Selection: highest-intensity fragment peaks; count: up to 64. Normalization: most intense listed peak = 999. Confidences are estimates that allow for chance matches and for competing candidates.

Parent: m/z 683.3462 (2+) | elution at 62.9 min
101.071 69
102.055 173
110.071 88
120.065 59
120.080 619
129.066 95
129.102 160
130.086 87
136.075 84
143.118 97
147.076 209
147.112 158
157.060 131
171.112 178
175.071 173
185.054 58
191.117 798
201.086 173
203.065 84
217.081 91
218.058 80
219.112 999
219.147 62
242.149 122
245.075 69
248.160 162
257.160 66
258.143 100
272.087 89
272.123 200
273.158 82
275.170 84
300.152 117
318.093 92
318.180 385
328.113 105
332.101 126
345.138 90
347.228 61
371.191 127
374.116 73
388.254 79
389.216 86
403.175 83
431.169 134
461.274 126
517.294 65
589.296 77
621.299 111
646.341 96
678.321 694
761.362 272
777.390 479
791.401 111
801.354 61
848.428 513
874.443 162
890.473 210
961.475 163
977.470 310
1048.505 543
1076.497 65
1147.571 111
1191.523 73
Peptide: AFVAEAVGC(+57.02)NVTK, probability 0.99
PTMs: carbamidomethylation on C9
Monoisotopic mass: 1364.6758 Da
Mass error: +1.5 ppm
Explained intensity: 69%
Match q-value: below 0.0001
Source protein: Malate dehydrogenase, mitochondrial (MEDL_62807, A0A8S3V8Q7)
Residues: 184-196
Organism: Mytilus edulis
Stretches of unproven order: A1-F2
Annotated peaks:
immonium E 102.055
immonium F 120.080
y1-18 129.102
y1-17 130.086
internal-VA-28 143.118
y1 147.112
internal-VA 171.112
a2 191.117
internal-AE 201.086
internal-GC(+57.02) 218.058
b2 219.112
y2 248.160
internal-AEA 272.123
internal-VAE 300.152
b3 318.180
internal-GC(+57.02)N 332.101
y3 347.228
internal-VAEA 371.191
b4 389.216
internal-VGC(+57.02)N 431.169
y4 461.274
b6 589.296
y5 621.299
y6 678.321
y7 777.390
y8 848.428
y9 977.470
y10 1048.505
y11 1147.571
Probably mixed in: SSDDSLDEELQK, 2+, precursor 683.30. Ions: b2 175.071, y2 275.170, y3 388.254, y4 517.294, y5 646.341, y6 761.362, y7 874.443, y8 961.475

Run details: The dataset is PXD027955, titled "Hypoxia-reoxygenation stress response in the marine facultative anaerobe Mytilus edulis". The material is from Mytilus edulis. Sample conditions: material: digestive gland mitochondria; extract: phosphoprotein enrichment; treatment: normoxic control. enzyme=trypsin. Recorded on Q Exactive.